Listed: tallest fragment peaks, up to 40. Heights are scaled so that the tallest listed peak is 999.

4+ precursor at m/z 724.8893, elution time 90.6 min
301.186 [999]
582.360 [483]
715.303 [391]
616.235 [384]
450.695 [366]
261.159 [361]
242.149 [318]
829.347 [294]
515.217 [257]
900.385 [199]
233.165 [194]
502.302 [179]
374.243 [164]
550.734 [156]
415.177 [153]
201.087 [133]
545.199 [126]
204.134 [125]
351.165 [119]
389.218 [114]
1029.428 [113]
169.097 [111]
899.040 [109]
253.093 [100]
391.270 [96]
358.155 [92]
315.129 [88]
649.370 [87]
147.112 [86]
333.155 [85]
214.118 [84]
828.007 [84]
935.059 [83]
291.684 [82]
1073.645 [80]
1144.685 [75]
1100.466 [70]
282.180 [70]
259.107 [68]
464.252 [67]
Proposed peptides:
- HDYEAVNAEAAAGLVNHLNVLLPALPGK (0.90)
Calculated mass: 2895.5243 Da; Precursor error: +1.3 ppm; Explained intensity: 76%; Bond coverage: 13 of 27; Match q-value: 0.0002; From protein: phosphoglucomutase (alpha-D-glucose-1,6-bisphosphate-dependent) (THSYN_06570, A0A2K8U4Y8); Protein's organism: Candidatus Thiodictyon; Measured neutral mass: 2895.528 Da; Order not fixed by the main ion series: H1-D2, Y3-E4, G13-L22, P23-L25
Fragment matches: y1 +K at 147.112 | y2 +G at 204.134 | y3 +P at 301.186 | y6 +PAL at 582.360 | y6 2+ at 291.684 | y16 2+ at 828.007 | y18 2+ +AA at 899.040 | b2 +HD at 253.093 | b4 +YE at 545.199 | b5 +A at 616.235 | b6 +V at 715.303 | b6 2+ at 358.155 | b7 +N at 829.347 | b7 2+ at 415.177 | b8 +A at 900.385 | b8 2+ at 450.695 | b9 +E at 1029.428 | b9 2+ at 515.217 | b10 +A at 1100.466 | b10 2+ at 550.734 | internal PA at 169.097 | internal EA at 201.087 | internal VN at 214.118 | internal AGL at 242.149 | internal LPA at 282.180 | internal NAE at 315.129

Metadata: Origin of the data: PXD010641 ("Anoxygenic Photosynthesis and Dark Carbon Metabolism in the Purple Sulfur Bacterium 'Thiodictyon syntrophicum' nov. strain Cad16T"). Source organism: Candidatus Thiodictyon syntrophicum str. Cad16. Experimental condition: strain: Cad16T; genome: GCA_002813775.1; material: cells from in situ dialysis bag culture; medium: autotrophic Pfennig's medium II; setting: Lake Cadagno chemocline, in situ. The digestion used trypsin. Note that the data were acquired on Q Exactive with HCD fragmentation.